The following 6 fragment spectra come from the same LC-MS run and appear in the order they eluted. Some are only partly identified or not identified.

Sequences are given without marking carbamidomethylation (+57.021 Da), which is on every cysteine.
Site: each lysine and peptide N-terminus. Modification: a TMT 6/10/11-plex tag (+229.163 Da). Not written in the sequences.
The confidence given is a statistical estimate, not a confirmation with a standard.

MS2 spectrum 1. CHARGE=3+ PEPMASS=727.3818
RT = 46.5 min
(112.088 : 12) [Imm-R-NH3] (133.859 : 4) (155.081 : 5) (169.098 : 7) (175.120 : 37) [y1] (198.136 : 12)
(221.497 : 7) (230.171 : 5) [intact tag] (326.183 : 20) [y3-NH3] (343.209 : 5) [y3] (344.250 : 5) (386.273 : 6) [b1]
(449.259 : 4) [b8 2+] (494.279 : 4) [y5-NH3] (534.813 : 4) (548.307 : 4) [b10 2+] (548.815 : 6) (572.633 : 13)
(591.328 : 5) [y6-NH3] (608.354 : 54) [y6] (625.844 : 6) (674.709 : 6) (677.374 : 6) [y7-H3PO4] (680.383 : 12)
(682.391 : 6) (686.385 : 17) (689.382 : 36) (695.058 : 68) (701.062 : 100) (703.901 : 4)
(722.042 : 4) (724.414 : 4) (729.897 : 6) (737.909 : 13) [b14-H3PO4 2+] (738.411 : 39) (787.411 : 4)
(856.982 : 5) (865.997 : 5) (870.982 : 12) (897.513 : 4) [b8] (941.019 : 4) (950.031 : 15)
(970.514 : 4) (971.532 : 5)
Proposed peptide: RAAPGTGGPTPGRS[+79.9663]PPAPAR - high
Mods: phosphorylation on S14 | Matched intensity: 30% | Backbone bonds with an ion: 6 of 19

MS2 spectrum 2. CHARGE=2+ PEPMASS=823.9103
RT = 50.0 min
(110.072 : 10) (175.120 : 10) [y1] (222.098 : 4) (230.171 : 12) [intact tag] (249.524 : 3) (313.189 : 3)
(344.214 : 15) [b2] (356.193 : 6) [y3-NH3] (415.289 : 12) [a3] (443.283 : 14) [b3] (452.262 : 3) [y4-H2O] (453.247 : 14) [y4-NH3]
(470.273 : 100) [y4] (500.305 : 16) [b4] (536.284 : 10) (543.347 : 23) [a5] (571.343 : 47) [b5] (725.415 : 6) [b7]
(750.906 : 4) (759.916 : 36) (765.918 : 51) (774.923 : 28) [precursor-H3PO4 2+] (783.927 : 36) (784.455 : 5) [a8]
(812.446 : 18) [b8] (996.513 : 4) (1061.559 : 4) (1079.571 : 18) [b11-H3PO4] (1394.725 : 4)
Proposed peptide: GGVGAPGSPST[+79.9663]PPTR - moderate; alternatively GGVGAPGSPS[+79.9663]TPPTR - very low

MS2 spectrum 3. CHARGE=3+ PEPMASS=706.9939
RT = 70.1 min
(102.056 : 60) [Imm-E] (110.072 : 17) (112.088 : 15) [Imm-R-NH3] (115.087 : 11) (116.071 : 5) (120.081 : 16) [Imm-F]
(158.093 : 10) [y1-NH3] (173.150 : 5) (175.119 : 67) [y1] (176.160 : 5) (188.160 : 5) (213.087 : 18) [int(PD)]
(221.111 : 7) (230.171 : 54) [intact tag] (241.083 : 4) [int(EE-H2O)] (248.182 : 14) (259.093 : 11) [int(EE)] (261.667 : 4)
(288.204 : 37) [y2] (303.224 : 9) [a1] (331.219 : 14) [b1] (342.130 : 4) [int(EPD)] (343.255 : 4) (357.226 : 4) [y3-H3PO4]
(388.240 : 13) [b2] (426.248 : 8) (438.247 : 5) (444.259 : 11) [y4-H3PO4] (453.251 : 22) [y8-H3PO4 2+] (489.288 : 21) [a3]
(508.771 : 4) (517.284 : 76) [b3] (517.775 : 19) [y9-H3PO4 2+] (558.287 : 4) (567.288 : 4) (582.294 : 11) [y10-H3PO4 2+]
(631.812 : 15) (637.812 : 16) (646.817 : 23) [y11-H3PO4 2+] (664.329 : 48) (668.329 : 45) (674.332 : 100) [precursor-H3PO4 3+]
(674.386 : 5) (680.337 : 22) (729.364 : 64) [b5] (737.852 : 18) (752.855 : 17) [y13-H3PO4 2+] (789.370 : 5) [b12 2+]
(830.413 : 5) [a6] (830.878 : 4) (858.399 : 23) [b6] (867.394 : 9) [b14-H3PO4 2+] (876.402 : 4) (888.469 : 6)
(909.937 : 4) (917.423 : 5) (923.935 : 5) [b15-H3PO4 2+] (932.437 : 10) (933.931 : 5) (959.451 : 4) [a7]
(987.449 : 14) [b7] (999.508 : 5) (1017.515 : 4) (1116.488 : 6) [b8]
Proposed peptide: TGEPDEEEGTFRSS[+79.9663]IR - high
Mods: phosphorylation on S14 | Matched intensity: 71% | Backbone bonds with an ion: 10 of 15

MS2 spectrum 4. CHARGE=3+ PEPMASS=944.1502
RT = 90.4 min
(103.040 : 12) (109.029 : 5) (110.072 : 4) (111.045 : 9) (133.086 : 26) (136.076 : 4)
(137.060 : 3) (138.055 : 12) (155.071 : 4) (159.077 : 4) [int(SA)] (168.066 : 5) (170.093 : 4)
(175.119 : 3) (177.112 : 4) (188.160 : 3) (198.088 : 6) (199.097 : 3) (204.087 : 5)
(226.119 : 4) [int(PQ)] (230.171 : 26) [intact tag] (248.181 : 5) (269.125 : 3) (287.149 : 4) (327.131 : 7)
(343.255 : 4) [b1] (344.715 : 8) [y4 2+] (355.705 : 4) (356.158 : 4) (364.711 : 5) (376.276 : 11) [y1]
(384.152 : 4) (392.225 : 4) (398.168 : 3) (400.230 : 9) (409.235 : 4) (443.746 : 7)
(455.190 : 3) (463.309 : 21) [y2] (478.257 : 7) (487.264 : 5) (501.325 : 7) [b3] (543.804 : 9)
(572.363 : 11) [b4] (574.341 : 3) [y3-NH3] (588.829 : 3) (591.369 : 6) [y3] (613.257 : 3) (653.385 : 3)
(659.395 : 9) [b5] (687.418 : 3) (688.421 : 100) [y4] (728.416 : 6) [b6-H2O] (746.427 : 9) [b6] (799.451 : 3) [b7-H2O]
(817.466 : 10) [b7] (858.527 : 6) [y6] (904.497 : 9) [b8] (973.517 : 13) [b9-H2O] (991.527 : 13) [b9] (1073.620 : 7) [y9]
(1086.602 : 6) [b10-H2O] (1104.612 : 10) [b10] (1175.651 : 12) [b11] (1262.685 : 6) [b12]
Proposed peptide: LSAASSASSLASAGS[+79.9663]AEGASGIPQSK - high
Mods: phosphorylation on S15 | Matched intensity: 60% | Backbone bonds with an ion: 17 of 25

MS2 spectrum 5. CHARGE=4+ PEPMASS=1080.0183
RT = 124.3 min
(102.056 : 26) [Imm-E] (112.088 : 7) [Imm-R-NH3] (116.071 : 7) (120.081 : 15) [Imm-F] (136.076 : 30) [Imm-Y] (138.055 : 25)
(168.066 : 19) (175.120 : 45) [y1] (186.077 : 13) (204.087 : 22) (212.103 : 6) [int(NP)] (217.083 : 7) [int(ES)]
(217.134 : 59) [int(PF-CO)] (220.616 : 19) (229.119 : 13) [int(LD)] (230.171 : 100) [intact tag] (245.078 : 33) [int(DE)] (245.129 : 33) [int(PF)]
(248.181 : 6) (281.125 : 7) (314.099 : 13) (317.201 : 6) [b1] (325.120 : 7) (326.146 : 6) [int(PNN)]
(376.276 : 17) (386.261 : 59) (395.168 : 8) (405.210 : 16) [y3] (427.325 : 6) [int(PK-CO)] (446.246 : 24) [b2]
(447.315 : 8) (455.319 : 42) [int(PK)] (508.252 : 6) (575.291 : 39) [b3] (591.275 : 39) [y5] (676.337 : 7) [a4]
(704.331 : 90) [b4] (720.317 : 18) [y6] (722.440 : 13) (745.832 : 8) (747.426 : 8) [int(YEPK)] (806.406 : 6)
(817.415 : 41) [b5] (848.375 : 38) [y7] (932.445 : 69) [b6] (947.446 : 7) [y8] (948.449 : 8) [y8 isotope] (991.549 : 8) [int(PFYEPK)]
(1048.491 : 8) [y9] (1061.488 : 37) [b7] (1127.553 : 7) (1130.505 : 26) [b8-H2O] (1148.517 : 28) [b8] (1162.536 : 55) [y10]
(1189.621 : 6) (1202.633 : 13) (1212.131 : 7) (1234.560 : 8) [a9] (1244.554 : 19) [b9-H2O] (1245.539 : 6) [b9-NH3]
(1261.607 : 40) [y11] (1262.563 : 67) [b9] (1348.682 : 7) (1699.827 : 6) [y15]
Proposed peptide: SEEELDESNPFYEPKPTS[+79.9663]PNNLVNTVQEGETER - moderate; alternatively SEEELDESNPFYEPKPT[+79.9663]SPNNLVNTVQEGETER - very low; alternatively SEEELDESNPFY[+79.9663]EPKPTSPNNLVNTVQEGETER - very low

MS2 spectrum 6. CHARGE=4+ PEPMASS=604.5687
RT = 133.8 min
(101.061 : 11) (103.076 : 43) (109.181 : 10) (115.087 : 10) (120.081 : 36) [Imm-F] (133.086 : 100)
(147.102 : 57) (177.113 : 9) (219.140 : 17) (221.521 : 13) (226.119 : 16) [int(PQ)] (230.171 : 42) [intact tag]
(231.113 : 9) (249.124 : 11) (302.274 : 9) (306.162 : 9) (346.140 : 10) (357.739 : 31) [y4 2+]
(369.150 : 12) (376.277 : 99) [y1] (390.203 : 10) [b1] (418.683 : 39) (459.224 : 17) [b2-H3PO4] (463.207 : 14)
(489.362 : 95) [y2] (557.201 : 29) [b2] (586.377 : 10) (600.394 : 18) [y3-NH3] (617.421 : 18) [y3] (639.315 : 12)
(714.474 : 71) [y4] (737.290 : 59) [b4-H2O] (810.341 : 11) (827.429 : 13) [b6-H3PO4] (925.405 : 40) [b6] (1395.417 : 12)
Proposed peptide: CS[+79.9663]PTVALVEFSSNPQLK - high
Mods: phosphorylation on S2 | Matched intensity: 58% | Backbone bonds with an ion: 7 of 16

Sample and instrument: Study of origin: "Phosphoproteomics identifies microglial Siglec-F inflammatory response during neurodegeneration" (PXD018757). In terms of species, the sample is from Mus musculus. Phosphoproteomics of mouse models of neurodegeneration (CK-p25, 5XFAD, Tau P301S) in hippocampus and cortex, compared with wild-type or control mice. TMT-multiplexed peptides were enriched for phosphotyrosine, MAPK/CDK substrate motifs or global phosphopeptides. Recorded for this sample: method: TMT labelled, phosphopeptide enrichment, LC-MS/MS. The peptides come from proteins digested with trypsin. Fragmented by HCD.